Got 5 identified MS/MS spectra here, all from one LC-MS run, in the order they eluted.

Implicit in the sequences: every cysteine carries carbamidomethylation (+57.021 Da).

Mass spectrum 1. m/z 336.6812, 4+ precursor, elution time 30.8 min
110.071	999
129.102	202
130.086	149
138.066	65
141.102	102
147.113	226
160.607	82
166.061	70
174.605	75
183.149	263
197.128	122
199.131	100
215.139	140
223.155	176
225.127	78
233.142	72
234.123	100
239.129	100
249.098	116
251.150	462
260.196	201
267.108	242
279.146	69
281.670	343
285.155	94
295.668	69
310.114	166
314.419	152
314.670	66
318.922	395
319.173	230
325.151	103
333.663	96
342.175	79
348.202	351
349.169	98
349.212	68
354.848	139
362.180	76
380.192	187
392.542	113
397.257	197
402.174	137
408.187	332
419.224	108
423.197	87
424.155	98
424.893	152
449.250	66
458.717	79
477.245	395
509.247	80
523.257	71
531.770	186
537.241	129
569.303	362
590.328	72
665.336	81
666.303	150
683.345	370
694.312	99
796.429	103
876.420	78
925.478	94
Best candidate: APLHEINGDHLK
How sure: 99%
Elemental formula: C59H94N18O18
Mass error: -2.7 ppm
Protein's organism: Homo sapiens
Interpreted peaks:
- 110.071: immonium H
- 129.102: y1-H2O
- 130.086: y1-NH3
- 141.102: a2
- 147.113: y1
- 199.131: y3^2
- 260.196: y2
- 285.155: y5^2
- 310.114: int(GDH)
- 318.922: y11^4
- 319.173: y11^4+i
- 333.663: y6-NH3^2
- 342.175: y6^2
- 348.202: int(PLH)
- 354.848: y9^3
- 362.180: b10^3
- 380.192: int(LHE)
- 392.542: y10^3
- 397.257: y3
- 423.197: int(GDHL)
- 424.155: int(NGDH)
- 424.893: y11^3
- 477.245: int(PLHE)
- 523.257: y9-NH3^2
- 531.770: y9^2
- 569.303: y5
- 590.328: int(PLHEI)
- 665.336: y6-H2O
- 683.345: y6
- 796.429: y7
- 925.478: y8

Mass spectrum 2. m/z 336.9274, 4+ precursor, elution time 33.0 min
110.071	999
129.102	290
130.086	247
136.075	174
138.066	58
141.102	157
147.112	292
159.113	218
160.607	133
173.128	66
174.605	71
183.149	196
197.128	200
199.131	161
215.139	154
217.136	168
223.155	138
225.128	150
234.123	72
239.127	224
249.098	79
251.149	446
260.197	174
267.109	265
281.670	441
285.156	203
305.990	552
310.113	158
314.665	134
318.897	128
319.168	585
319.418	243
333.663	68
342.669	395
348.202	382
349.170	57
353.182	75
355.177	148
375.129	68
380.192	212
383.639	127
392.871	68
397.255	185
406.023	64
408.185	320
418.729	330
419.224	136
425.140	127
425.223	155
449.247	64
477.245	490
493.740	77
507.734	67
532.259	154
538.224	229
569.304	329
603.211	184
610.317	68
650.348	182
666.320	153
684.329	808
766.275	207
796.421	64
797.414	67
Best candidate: APLHEIN[Deamidated]GDHLK
How sure: 99%
Elemental formula: C59H93N17O19
Mass error: -2.1 ppm
Protein's organism: Homo sapiens
Interpreted peaks:
- 110.071: immonium H
- 129.102: y1-H2O
- 130.086: y1-NH3
- 141.102: a2
- 147.112: y1
- 199.131: y3^2
- 260.197: y2
- 285.156: y5^2
- 310.113: int(GDH)
- 319.168: y11^4
- 319.418: y11^4+i
- 333.663: y6-H2O^2
- 342.669: y6^2
- 348.202: int(PLH)
- 355.177: y9^3
- 380.192: int(LHE)
- 392.871: y10^3
- 397.255: y3
- 425.140: int(N[Deamidated]GDH)
- 425.223: y11^3
- 477.245: int(PLHE)
- 532.259: y9^2
- 569.304: y5
- 666.320: y6-H2O
- 684.329: y6
- 797.414: y7

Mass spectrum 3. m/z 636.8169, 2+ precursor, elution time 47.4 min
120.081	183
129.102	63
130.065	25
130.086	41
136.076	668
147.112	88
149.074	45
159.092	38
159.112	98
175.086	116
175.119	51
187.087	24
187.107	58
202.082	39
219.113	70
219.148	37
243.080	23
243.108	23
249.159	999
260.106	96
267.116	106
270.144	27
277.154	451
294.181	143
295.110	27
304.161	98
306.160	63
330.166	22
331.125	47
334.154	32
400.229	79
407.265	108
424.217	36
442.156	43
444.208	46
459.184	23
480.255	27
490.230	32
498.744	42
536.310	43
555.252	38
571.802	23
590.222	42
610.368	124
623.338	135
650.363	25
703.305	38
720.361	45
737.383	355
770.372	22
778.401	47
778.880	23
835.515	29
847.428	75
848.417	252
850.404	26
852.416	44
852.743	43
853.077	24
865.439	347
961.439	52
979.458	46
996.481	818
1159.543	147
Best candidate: LYMQNSELFK
How sure: 99%
Elemental formula: C58H89N13O17S
Mass error: -2.2 ppm
Protein's organism: Homo sapiens
Interpreted peaks:
- 120.081: immonium F
- 129.102: y1-H2O
- 130.086: y1-NH3
- 136.076: immonium Y
- 147.112: y1
- 202.082: int(NS)
- 243.108: int(QN)
- 249.159: a2
- 260.106: int(MQ)
- 267.116: int(YM-CO)
- 277.154: b2
- 294.181: y2
- 295.110: int(YM)
- 330.166: int(SEL)
- 331.125: int(NSE)
- 407.265: y3
- 424.217: y7-H2O^2
- 444.208: int(NSEL)
- 459.184: int(QNSE)
- 490.230: y8-NH3^2
- 498.744: y8^2
- 536.310: y4
- 623.338: y5
- 720.361: y6-NH3
- 737.383: y6
- 847.428: y7-H2O
- 848.417: y7-NH3
- 865.439: y7
- 961.439: b8-H2O
- 979.458: b8
- 996.481: y8
- 1159.543: y9

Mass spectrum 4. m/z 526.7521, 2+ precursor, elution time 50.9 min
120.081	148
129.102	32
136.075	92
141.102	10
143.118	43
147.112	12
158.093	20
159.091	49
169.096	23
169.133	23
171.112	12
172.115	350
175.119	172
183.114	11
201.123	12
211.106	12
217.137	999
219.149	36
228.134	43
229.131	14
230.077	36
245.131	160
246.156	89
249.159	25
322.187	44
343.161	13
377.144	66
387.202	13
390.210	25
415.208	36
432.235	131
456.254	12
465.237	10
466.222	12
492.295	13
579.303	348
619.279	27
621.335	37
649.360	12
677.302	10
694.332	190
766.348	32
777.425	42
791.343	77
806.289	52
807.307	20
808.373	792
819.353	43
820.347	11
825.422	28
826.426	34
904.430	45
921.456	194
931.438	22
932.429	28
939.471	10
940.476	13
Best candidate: MLNDFWAR
How sure: 99%
Elemental formula: C48H69N13O12S
Mass error: -1.2 ppm
Interpreted peaks:
- 120.081: immonium F
- 158.093: y1-NH3
- 159.091: immonium W
- 175.119: y1
- 217.137: a2
- 228.134: int(LN)
- 229.131: y2-NH3
- 230.077: int(ND)
- 245.131: b2
- 246.156: y2
- 343.161: int(LND)
- 377.144: int(NDF)
- 415.208: y3-NH3
- 432.235: y3
- 579.303: y4
- 677.302: y5-NH3
- 694.332: y5
- 791.343: y6-NH3
- 808.373: y6
- 904.430: y7-NH3
- 921.456: y7

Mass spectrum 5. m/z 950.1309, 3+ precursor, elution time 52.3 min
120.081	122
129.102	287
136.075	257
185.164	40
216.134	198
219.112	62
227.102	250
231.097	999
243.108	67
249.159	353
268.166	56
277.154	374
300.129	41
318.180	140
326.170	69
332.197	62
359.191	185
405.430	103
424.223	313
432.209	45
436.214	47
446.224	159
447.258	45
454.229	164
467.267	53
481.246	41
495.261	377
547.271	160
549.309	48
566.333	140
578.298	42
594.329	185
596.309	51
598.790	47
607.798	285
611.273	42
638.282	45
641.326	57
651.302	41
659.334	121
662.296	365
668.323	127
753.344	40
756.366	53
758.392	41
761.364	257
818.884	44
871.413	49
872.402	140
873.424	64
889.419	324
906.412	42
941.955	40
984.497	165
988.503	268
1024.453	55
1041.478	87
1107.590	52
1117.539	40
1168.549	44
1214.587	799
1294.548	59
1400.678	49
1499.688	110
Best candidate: YLFAVTGNGLANQGNNPEVQVDTSKPD
How sure: 99%
Elemental formula: C123H190N34O44
Mass error: +1.2 ppm
Protein's organism: Homo sapiens
Interpreted peaks:
- 120.081: immonium F
- 136.075: immonium Y
- 216.134: int(SK)
- 219.112: int(FA)
- 227.102: int(PE)
- 231.097: y2
- 243.108: int(NQ)
- 249.159: a2
- 277.154: b2
- 300.129: int(NQG)
- 318.180: int(FAV)
- 326.170: int(PEV)
- 332.197: int(LFA)
- 359.191: y3
- 424.223: b3
- 432.209: int(DTSK)
- 436.214: y8-H2O^2
- 446.224: y4
- 454.229: int(PEVQ)
- 467.267: a4
- 495.261: b4
- 547.271: y5
- 566.333: a5
- 594.329: b5
- 598.790: y11-H2O^2
- 607.798: y11^2
- 662.296: y6
- 668.323: int(PEVQVD)
- 761.364: y7
- 871.413: y16^2
- 872.402: y8-NH3
- 889.419: y8
- 988.503: y9
- 1107.590: b11
- 1117.539: y10
- 1168.549: y23-H2O^2
- 1214.587: y11
- 1499.688: y14

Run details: Species of origin: Homo sapiens. Method used for fragmentation: HCD.